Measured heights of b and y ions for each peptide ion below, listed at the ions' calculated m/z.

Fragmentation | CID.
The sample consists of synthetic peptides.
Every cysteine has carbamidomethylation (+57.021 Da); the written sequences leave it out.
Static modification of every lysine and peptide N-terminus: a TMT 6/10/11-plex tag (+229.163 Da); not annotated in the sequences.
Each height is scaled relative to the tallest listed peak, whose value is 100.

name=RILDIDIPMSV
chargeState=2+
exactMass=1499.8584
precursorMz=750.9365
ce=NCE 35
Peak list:
mz = 336.159 | RelativeIntensity = 2 | assignment = y3+
mz = 386.271 | RelativeIntensity = 3 | assignment = b1+
mz = 420.779 | RelativeIntensity = 2 | assignment = b5++
mz = 433.212 | RelativeIntensity = 47 | assignment = y4+
mz = 478.292 | RelativeIntensity = 92 | assignment = b6++
mz = 499.355 | RelativeIntensity = 2 | assignment = b2+
mz = 534.834 | RelativeIntensity = 36 | assignment = b7++
mz = 546.296 | RelativeIntensity = 33 | assignment = y5+
mz = 583.361 | RelativeIntensity = 26 | assignment = b8++
mz = 612.439 | RelativeIntensity = 6 | assignment = b3+
mz = 648.881 | RelativeIntensity = 44 | assignment = b9++
mz = 661.323 | RelativeIntensity = 2 | assignment = y6+
mz = 692.397 | RelativeIntensity = 67 | assignment = b10++
mz = 727.466 | RelativeIntensity = 35 | assignment = b4+
mz = 774.407 | RelativeIntensity = 3 | assignment = y7+
mz = 840.550 | RelativeIntensity = 7 | assignment = b5+
mz = 955.577 | RelativeIntensity = 89 | assignment = b6+
mz = 1068.661 | RelativeIntensity = 100 | assignment = b7+
mz = 1296.755 | RelativeIntensity = 5 | assignment = b9+

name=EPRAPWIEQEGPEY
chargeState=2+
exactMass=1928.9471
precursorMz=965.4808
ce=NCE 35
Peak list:
mz = 359.213 | RelativeIntensity = 28 | assignment = b1+
mz = 408.177 | RelativeIntensity = 8 | assignment = y3+
mz = 465.198 | RelativeIntensity = 6 | assignment = y4+
mz = 540.314 | RelativeIntensity = 5 | assignment = b7++
mz = 594.241 | RelativeIntensity = 2 | assignment = y5+
mz = 604.835 | RelativeIntensity = 12 | assignment = b8++
mz = 612.367 | RelativeIntensity = 10 | assignment = b3+
mz = 668.864 | RelativeIntensity = 29 | assignment = b9++
mz = 683.404 | RelativeIntensity = 10 | assignment = b4+
mz = 722.299 | RelativeIntensity = 6 | assignment = y6+
mz = 733.385 | RelativeIntensity = 83 | assignment = b10++
mz = 737.852 | RelativeIntensity = 2 | assignment = y12++
mz = 761.896 | RelativeIntensity = 19 | assignment = b11++
mz = 780.457 | RelativeIntensity = 2 | assignment = b5+
mz = 786.378 | RelativeIntensity = 6 | assignment = y13++
mz = 810.423 | RelativeIntensity = 15 | assignment = b12++
mz = 851.342 | RelativeIntensity = 10 | assignment = y7+
mz = 874.944 | RelativeIntensity = 100 | assignment = b13++
mz = 966.536 | RelativeIntensity = 2 | assignment = b6+
mz = 1079.620 | RelativeIntensity = 21 | assignment = b7+
mz = 1150.505 | RelativeIntensity = 2 | assignment = y9+
mz = 1208.662 | RelativeIntensity = 26 | assignment = b8+
mz = 1247.558 | RelativeIntensity = 6 | assignment = y10+
mz = 1318.595 | RelativeIntensity = 3 | assignment = y11+
mz = 1336.721 | RelativeIntensity = 12 | assignment = b9+
mz = 1465.764 | RelativeIntensity = 14 | assignment = b10+
mz = 1474.696 | RelativeIntensity = 1 | assignment = y12+
mz = 1522.785 | RelativeIntensity = 13 | assignment = b11+
mz = 1571.749 | RelativeIntensity = 38 | assignment = y13+

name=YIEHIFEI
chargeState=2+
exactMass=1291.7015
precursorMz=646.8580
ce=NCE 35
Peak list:
mz = 261.145 | RelativeIntensity = 1 | assignment = y2+
mz = 386.713 | RelativeIntensity = 22 | assignment = b4++
mz = 408.213 | RelativeIntensity = 4 | assignment = y3+
mz = 443.255 | RelativeIntensity = 31 | assignment = b5++
mz = 506.318 | RelativeIntensity = 2 | assignment = b2+
mz = 516.789 | RelativeIntensity = 23 | assignment = b6++
mz = 581.311 | RelativeIntensity = 100 | assignment = b7++
mz = 635.360 | RelativeIntensity = 5 | assignment = b3+
mz = 772.419 | RelativeIntensity = 15 | assignment = b4+
mz = 885.503 | RelativeIntensity = 22 | assignment = b5+
mz = 1032.572 | RelativeIntensity = 3 | assignment = b6+

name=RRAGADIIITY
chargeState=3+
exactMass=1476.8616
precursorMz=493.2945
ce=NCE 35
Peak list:
mz = 182.081 | RelativeIntensity = 19 | assignment = y1+
mz = 283.129 | RelativeIntensity = 30 | assignment = y2+
mz = 371.238 | RelativeIntensity = 1 | assignment = b5++
mz = 386.271 | RelativeIntensity = 1 | assignment = b1+
mz = 396.213 | RelativeIntensity = 3 | assignment = y3+
mz = 428.751 | RelativeIntensity = 23 | assignment = b6++
mz = 485.293 | RelativeIntensity = 5 | assignment = b7++
mz = 541.835 | RelativeIntensity = 35 | assignment = b8++
mz = 542.372 | RelativeIntensity = 19 | assignment = b2+
mz = 598.377 | RelativeIntensity = 99 | assignment = b9++
mz = 613.410 | RelativeIntensity = 1 | assignment = b3+
mz = 622.381 | RelativeIntensity = 2 | assignment = y5+
mz = 648.901 | RelativeIntensity = 100 | assignment = b10++

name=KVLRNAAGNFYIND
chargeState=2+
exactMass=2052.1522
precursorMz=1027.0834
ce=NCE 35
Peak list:
mz = 587.428 | RelativeIntensity = 9 | assignment = b1+
mz = 606.403 | RelativeIntensity = 4 | assignment = b7++
mz = 634.914 | RelativeIntensity = 4 | assignment = b8++
mz = 684.339 | RelativeIntensity = 5 | assignment = y12++
mz = 686.497 | RelativeIntensity = 5 | assignment = b2+
mz = 691.935 | RelativeIntensity = 27 | assignment = b9++
mz = 733.873 | RelativeIntensity = 1 | assignment = y13++
mz = 765.469 | RelativeIntensity = 35 | assignment = b10++
mz = 799.581 | RelativeIntensity = 5 | assignment = b3+
mz = 847.001 | RelativeIntensity = 100 | assignment = b11++
mz = 903.543 | RelativeIntensity = 64 | assignment = b12++
mz = 913.405 | RelativeIntensity = 4 | assignment = y8+
mz = 955.682 | RelativeIntensity = 5 | assignment = b4+
mz = 960.565 | RelativeIntensity = 100 | assignment = b13++
mz = 1069.725 | RelativeIntensity = 3 | assignment = b5+
mz = 1140.762 | RelativeIntensity = 5 | assignment = b6+
mz = 1211.799 | RelativeIntensity = 9 | assignment = b7+
mz = 1254.586 | RelativeIntensity = 4 | assignment = y11+
mz = 1268.820 | RelativeIntensity = 4 | assignment = b8+
mz = 1367.670 | RelativeIntensity = 4 | assignment = y12+
mz = 1382.863 | RelativeIntensity = 6 | assignment = b9+
mz = 1466.739 | RelativeIntensity = 5 | assignment = y13+
mz = 1529.932 | RelativeIntensity = 4 | assignment = b10+
mz = 1692.995 | RelativeIntensity = 3 | assignment = b11+
mz = 1806.079 | RelativeIntensity = 1 | assignment = b12+